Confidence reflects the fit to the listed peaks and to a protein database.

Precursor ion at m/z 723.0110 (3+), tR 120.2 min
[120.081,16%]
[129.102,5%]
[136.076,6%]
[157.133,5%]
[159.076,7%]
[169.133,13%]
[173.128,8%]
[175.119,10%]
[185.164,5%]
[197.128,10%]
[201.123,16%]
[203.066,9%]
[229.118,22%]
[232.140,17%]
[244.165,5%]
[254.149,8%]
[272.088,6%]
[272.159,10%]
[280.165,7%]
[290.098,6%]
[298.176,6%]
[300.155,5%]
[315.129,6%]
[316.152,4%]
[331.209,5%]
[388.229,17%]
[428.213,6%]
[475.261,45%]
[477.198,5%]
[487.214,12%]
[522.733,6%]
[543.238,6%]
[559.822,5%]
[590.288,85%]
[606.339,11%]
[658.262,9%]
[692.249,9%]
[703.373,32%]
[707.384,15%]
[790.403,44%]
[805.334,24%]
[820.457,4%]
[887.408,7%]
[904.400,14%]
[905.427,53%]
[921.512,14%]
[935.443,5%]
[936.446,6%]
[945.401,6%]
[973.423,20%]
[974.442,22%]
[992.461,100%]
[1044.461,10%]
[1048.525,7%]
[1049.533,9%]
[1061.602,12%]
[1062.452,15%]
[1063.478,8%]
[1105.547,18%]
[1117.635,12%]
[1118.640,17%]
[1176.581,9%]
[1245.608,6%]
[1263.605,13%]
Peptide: IDAQDDFVSALSDSIDSGVGR (very strong)
Modified residues: none
Chemical formula: C90H143N25O37
Monoisotopic mass: 2166.0077 Da
Backbone bonds with an ion: 19 of 20
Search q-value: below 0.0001
Precursor neutral mass: 2166.011 Da
Residues the ladder does not order: I1-D2
Fragment matches:
| m/z | ion |
|---|---|
| 120.081 | imm(F) |
| 159.076 | int SA |
| 175.119 | y1 |
| 201.123 | a2 |
| 203.066 | int SD |
| 229.118 | b2 |
| 232.140 | y2 |
| 272.088 | int SDS-H2O |
| 272.159 | a3 |
| 290.098 | int SDS |
| 300.155 | b3 |
| 315.129 | int DAQ |
| 331.209 | y3 |
| 388.229 | y4 |
| 428.213 | b4 |
| 475.261 | y5 |
| 477.198 | int DDFV |
| 543.238 | b5 |
| 590.288 | y6 |
| 658.262 | b6 |
| 703.373 | y7 |
| 790.403 | y8 |
| 805.334 | b7 |
| 904.400 | b8 |
| 905.427 | y9 |
| 973.423 | b9-H2O |
| 974.442 | y10-H2O |
| 992.461 | y10 |
| 1044.461 | b10-H2O |
| 1105.547 | y11 |
| 1176.581 | y12 |
| 1245.608 | y13-H2O |
| 1263.605 | y13 |
Probable co-eluting peptide: YGTATSTGPVIPVTLTGVFGAR (3+, m/z 722.39): y6 606.339, y7 707.384, y9 921.512, b10 935.443, b11 1048.525, y11 1117.635

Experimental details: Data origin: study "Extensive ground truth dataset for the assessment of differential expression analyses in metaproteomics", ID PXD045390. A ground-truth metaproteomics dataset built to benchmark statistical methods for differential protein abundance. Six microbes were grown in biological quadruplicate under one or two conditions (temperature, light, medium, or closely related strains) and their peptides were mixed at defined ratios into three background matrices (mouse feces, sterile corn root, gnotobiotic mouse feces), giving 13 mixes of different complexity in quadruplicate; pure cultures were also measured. Proteolysis was carried out with trypsin. Recorded with HCD fragmentation (instrument: Orbitrap Exploris 480).